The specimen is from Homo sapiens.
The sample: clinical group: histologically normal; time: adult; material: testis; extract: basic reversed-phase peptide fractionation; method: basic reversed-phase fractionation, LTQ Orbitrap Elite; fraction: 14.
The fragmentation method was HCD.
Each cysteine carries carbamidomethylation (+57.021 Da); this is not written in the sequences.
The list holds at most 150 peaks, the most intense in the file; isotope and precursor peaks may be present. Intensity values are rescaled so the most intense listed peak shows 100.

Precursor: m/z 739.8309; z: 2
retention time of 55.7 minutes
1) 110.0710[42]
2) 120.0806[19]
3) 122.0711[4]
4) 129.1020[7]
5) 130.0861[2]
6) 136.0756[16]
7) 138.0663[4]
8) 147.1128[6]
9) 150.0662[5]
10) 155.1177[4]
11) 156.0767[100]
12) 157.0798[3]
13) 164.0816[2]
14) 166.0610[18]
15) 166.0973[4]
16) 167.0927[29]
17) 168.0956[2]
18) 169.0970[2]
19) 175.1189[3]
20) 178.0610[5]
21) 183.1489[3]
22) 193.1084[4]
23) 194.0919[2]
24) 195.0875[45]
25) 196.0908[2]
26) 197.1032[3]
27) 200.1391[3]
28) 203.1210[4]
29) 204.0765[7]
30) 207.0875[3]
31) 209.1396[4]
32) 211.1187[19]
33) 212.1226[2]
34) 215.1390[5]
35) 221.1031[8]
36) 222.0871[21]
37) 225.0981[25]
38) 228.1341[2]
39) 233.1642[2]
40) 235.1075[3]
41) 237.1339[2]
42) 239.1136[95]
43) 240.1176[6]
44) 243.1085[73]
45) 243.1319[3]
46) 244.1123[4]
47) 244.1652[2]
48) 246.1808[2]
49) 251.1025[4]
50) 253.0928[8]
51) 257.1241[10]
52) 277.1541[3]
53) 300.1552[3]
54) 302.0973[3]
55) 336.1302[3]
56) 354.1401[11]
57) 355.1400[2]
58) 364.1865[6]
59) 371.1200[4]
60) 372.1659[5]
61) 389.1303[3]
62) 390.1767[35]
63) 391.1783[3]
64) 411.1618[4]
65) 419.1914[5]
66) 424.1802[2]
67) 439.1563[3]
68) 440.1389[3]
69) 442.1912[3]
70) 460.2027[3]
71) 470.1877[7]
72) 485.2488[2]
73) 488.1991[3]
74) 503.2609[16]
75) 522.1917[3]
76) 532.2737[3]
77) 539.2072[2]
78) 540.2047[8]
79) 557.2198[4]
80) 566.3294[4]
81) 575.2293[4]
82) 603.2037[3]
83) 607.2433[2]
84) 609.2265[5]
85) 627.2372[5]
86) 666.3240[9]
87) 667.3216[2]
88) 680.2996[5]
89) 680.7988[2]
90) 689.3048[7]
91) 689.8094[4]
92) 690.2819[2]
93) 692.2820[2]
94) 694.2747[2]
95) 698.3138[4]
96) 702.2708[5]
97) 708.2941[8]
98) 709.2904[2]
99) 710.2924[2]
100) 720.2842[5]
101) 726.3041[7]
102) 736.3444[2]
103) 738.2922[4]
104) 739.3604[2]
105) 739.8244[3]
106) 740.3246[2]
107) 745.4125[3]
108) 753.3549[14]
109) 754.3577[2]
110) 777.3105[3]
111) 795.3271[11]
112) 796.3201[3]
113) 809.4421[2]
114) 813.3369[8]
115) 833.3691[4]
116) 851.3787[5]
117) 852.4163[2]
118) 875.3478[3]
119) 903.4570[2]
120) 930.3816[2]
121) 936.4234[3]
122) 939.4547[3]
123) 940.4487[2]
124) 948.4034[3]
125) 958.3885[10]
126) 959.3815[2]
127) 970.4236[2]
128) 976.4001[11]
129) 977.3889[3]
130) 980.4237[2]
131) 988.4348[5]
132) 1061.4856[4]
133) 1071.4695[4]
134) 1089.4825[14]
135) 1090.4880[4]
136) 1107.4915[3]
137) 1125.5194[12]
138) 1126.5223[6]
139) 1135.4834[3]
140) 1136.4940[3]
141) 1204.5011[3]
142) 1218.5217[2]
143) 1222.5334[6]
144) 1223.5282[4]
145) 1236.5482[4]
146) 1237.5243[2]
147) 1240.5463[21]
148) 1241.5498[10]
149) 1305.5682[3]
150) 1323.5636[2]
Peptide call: THN[Deamidated]GESVSYLFSH
Chance of being right: 0.99
Could also be: none found
Modified residues: deamidation on N3 | Monoisotopic mass: 1477.6474 Da | Error: -0.1 ppm | Explained intensity: 67% | Bonds covered: 12 of 12
Fragment annotation: y1 (156.0767) | b2 (239.1136) | y2 (243.1085) | immonium H (110.0710) | y3 (390.1767) | y2-18 (225.0981) | y11 (1240.5463) | a2 (211.1187) | immonium F (120.0806) | immonium Y (136.0756) | y4 (503.2609) | b10 (1089.4825) | y6 (753.3549) | y10 (1125.5194) | b9 (976.4001) | b8-18 (795.3271) | b3 (354.1401) | y11 M+1 (1241.5498) | b9-18 (958.3885) | y5 (666.3240) | HN[Deamidated] internal (253.0928) | b2-18 (221.1031) | b8 (813.3369) | b7-18 (708.2941) | b5 (540.2047) | y12(2+) (689.3048) | b7 (726.3041) | b2 M+1 (240.1176) | SYL internal (364.1865) | y11-18 (1222.5334) | y10 M+1 (1126.5223) | b6-18 (609.2265) | y12-18(2+) (680.2996) | b6 (627.2372) | y3-18 (372.1659) | y1-18 (138.0663) | b10 M+1 (1090.4880) | b11 (1236.5482) | SY internal (251.1025) | y12(2+) M+1 (689.8094) | y11-18 M+1 (1223.5282) | a10 (1061.4856) | a7 (698.3138) | b10-18 (1071.4695) | y2 M+1 (244.1123) | b4 (411.1618) | y1 M+1 (157.0798) | a9 (948.4034) | b12-18 (1305.5682) | y8 (939.4547) | N[Deamidated]GES internal (389.1303) | N[Deamidated]GE internal (302.0973) | b5-18 (522.1917) | y3 M+1 (391.1783) | FS internal (235.1075) | HN[Deamidated]GE internal (439.1563) | YL internal (277.1541) | b3-18 (336.1302) | y6 M+1 (754.3577) | y5 M+1 (667.3216) | b3 M+1 (355.1400) | y4-18 (485.2488) | a2 M+1 (212.1226) | y12-18(2+) M+1 (680.7988) | y7 (852.4163)